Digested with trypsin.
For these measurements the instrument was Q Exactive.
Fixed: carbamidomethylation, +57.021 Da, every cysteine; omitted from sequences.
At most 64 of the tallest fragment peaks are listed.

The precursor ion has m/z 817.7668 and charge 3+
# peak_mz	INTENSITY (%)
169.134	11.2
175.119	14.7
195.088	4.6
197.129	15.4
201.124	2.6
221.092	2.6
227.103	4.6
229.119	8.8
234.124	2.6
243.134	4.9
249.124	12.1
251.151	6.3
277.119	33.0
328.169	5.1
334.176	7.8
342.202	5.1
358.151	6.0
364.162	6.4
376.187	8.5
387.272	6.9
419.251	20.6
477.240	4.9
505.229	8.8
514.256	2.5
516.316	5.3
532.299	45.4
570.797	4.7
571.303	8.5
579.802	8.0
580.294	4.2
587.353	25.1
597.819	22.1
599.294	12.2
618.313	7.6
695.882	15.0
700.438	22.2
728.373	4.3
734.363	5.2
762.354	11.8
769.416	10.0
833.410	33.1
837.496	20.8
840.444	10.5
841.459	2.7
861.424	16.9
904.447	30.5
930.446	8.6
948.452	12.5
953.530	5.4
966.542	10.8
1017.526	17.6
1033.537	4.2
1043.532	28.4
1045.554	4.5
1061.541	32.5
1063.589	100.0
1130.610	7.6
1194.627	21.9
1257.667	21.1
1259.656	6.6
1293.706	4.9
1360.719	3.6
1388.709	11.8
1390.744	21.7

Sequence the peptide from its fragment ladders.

Since the precursor at m/z 817.7668 has charge 3+, its neutral mass is 2450.279 Da.

y series | from C-terminus | start H2O + H+ (19.018):
y1 175.119: +156.101 = R
y3 387.272: +212.153 = tentatively L/I + V, order unknown
y4 516.316: +129.044 = E
y5 587.353: +71.037 = A
y6 700.438: +113.085 = L/I
y7 837.496: +137.058 = H
y8 966.542: +129.046 = E
y9 1063.589: +97.047 = P
y10 1194.627: +131.038 = M
y11 1293.706: +99.079 = V
y12 1390.744: +97.038 = P
Last y ion to whole peptide (MH+): 1060.54 = a stretch that the mass alone does not identify

We read the b series from the N-terminus, starting from a proton (1.007):
b2 221.092: +220.085 = tentatively G + Y, order unknown
b3 334.176: +113.084 = L/I
b? 599.294: +265.118 = tentatively H + Q, order unknown
b? 762.354: +163.060 = Y
b? 861.424: +99.070 = V
b? 948.452: +87.028 = S
b? 1061.541: +113.089 = L/I
b? 1257.667: +196.126 = tentatively P + V, order unknown
b? 1388.709: +131.042 = M

These singly charged ions give only part of the sequence: <220.085>L<265.118>YVSLPVMPEHLAE<212.153>R. Any L could be I.

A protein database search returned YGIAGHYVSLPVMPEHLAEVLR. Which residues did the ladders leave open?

220.085 = YG (calculated 220.085)
265.118 = AGH (calculated 265.117)
212.153 = VL (calculated 212.152)
The peptide's calculated mass is 2450.278 Da.

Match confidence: 99%
Ions assigned: 175.119 is y1 | 387.272 is y3 | 516.316 is y4 | 587.353 is y5 | 700.438 is y6 | 837.496 is y7 | 419.251 is y7++ | 966.542 is y8 | 1063.589 is y9 | 532.299 is y9++ | 1194.627 is y10 | 597.819 is y10++ | 1293.706 is y11 | 1390.744 is y12 | 695.882 is y12++ | 221.092 is b2 | 334.176 is b3 | 599.294 is b6 | 762.354 is b7 | 861.424 is b8 | 948.452 is b9 | 1061.541 is b10 | 579.802 is b11++ | 1257.667 is b12 | 1388.709 is b13 | 930.446 is b9-H2O | 1043.532 is b10-H2O | 570.797 is b11-H2O++ | 571.303 is a6 | 734.363 is a7 | 1360.719 is a13 | 169.134 is int PV-CO | 195.088 is int GH | 197.129 is int PV | 201.124 is int SL | 227.103 is int PE | 229.119 is int EV | 251.151 is int HL | 328.169 is int PVM | 342.202 is int EVL | 358.151 is int GHY | 364.162 is int PEH
Likely co-fragmented peptide: FEVELIAPIAM[Oxidation]EEK, charge 2, m/z 817.92; its peaks: 277.119 is b2 | 376.187 is b3 | 505.229 is b4 | 618.313 is b5 | 833.410 is y7 | 904.447 is y8 | 1017.526 is y9 | 1130.610 is y10 | 1259.656 is y11